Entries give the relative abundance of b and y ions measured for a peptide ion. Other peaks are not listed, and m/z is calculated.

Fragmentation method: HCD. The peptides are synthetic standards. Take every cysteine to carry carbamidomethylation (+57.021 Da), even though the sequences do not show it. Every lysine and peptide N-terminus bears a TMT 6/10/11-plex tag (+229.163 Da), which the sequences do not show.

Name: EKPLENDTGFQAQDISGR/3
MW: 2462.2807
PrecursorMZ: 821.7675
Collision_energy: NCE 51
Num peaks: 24
175.1190 68 y1
232.1404 23 y2
319.1725 35 y3
358.7390 26 b2++
359.2128 92 b1
407.2654 10 b3++
432.2565 100 y4
463.8074 15 b4++
511.2567 1 y9++
528.3287 15 b5++
547.2834 12 y5
585.3502 9 b6++
642.8636 30 b7++
675.3420 5 y6
693.3875 3 b8++
716.4707 14 b2
721.8982 6 b9++
746.3792 11 y7
813.5234 2 b3
874.4377 3 y8
1021.5061 1 y9
1078.5276 3 y10
1179.5753 4 y11
1284.7200 1 b7

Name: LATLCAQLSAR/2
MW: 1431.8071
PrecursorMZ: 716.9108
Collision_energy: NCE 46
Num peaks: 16
175.1190 100 y1
246.1561 19 y2
333.1881 15 y3
343.2543 76 b1
414.2914 62 b2
446.2722 12 y4
515.3391 100 b3
628.4232 59 b4
645.3679 10 y6
788.4538 45 b5
805.3985 13 y7
859.4909 21 b6
918.4825 11 y8
987.5494 11 b7
1019.5302 8 y9
1090.5674 18 y10

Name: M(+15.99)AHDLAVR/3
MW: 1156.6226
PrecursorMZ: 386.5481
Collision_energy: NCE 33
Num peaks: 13
175.1190 40 y1
274.1874 12 y2
293.1544 20 b3++
345.2245 58 y3
350.6679 32 b4++
355.7008 15 y6++
377.2056 16 b1
391.2194 9 y7++
407.2100 5 b5++
448.2427 22 b2
458.3085 77 y4
573.3355 100 y5
710.3944 4 y6